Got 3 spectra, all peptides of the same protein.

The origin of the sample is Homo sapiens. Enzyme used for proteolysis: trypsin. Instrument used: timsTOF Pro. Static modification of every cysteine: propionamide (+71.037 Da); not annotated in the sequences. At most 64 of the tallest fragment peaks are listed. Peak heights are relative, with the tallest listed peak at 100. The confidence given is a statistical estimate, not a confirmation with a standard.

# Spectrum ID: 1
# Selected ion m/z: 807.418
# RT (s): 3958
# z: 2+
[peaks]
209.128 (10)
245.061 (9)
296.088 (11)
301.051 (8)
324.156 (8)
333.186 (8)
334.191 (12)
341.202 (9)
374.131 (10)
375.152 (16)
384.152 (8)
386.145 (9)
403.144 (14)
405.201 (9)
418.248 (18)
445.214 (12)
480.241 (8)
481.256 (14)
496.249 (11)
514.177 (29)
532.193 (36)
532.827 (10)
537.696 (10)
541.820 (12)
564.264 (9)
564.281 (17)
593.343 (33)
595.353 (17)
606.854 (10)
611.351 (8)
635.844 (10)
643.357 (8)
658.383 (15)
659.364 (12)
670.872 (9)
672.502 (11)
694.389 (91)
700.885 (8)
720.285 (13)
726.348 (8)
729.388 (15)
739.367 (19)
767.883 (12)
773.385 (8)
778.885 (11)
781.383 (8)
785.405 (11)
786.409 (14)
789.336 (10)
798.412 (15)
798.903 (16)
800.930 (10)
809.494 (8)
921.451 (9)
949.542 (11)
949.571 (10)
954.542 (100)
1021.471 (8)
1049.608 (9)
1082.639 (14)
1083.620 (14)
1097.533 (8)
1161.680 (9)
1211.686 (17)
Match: GTDEEKFITIFGTR (99%)
Assigned peaks:
333.186	y(3)
375.152	a(4)
403.144	b(4)
514.177	b(5)-H2O
532.193	b(5)
532.827	y(9)-H2O^2
541.820	y(9)^2
593.343	y(5)
670.872	y(11)^2
694.389	y(6)
789.336	b(7)-H2O
798.412	parent-H2O^2
798.903	parent-NH3^2
954.542	y(8)
1021.471	b(9)
1082.639	y(9)
1211.686	y(10)

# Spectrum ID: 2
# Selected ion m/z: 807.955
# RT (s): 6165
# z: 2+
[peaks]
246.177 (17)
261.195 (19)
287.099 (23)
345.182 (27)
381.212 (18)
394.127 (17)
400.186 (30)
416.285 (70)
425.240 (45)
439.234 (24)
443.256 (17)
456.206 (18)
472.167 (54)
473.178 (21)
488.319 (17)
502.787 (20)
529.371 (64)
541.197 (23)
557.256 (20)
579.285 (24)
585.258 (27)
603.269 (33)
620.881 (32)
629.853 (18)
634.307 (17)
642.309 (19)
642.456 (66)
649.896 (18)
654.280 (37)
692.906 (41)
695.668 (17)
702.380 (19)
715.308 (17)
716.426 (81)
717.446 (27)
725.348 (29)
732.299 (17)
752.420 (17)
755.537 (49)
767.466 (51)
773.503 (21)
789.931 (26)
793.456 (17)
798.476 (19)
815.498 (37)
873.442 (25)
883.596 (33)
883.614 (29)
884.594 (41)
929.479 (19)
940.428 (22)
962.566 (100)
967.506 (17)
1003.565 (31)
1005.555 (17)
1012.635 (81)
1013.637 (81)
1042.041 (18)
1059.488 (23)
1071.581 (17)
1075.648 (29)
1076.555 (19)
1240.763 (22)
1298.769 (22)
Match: ETSGN[+0.9840]LEQLLLAVVK (95%)
Assigned peaks:
246.177	y(2)
416.285	y(4)
472.167	b(5)-H2O
529.371	y(5)
585.258	b(6)-H2O
603.269	b(6)
620.881	y(11)^2
642.456	y(6)
692.906	y(13)^2
732.299	b(7)
755.537	y(7)
883.596	y(8)
1012.635	y(9)
1013.637	y(9)+i
1240.763	y(11)

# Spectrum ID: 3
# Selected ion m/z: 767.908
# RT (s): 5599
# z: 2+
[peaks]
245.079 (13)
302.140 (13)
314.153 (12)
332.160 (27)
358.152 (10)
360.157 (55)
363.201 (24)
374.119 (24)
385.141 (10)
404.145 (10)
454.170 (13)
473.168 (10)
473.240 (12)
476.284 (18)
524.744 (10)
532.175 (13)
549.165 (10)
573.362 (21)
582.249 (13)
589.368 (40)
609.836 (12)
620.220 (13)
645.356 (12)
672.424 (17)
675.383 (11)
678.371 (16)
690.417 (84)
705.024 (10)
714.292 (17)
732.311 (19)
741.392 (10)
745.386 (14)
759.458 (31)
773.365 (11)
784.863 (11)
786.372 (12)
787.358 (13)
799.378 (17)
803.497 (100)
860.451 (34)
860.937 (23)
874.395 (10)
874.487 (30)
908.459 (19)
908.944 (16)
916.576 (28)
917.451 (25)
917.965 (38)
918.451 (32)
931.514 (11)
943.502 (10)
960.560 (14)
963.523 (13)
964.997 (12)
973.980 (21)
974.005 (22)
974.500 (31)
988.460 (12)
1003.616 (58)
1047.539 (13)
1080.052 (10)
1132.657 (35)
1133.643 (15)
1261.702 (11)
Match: GTDEESILTLLTSR (99%)
Assigned peaks:
363.201	y(3)
374.119	internal DEE
385.141	b(4)-H2O
476.284	y(4)
589.368	y(5)
690.417	y(6)
714.292	b(7)-H2O
732.311	b(7)
803.497	y(7)
916.576	y(8)
1003.616	y(9)
1132.657	y(10)
1261.702	y(11)

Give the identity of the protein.
Annexin A5 (ANXA5, P08758).

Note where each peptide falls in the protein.
GTDEESILTLLTSR (32-45), GTDEEKFITIFGTR (188-201), ETSGNLEQLLLAVVK (228-242).

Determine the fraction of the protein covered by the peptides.
They cover 43 of 320 residues (13%).